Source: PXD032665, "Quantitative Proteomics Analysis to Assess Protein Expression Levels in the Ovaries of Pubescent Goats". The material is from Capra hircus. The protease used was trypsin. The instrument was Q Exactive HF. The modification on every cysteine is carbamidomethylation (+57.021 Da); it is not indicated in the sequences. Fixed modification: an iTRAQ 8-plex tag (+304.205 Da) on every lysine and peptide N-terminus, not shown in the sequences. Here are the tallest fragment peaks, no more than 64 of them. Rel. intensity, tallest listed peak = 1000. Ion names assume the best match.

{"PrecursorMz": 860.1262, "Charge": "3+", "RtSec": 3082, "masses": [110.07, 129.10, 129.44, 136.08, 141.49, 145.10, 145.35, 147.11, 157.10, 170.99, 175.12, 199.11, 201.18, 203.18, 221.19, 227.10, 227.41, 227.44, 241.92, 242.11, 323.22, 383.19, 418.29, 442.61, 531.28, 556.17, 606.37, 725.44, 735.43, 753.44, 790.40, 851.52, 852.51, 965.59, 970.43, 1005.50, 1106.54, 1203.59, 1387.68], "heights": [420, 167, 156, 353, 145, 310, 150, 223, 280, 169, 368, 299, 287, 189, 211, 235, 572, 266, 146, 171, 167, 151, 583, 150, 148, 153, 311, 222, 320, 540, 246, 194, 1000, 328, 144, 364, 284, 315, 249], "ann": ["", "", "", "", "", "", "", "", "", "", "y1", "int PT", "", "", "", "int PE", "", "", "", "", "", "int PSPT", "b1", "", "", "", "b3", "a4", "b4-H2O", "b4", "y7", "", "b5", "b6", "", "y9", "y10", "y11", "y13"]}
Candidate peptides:
#1 ITSFVIPEPSPTSQTIQEGSR - near certain, 99%
Modified residues: only the fixed ones
Formula: C106[13C]7H184N29[15N]O38
Precursor error: -1.0 ppm
Share of listed intensity explained: 53%
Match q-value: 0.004
Source protein: Eukaryotic translation initiation factor 2D (EIF2D, A0A452DZP7)
Measured neutral mass: 2577.357 Da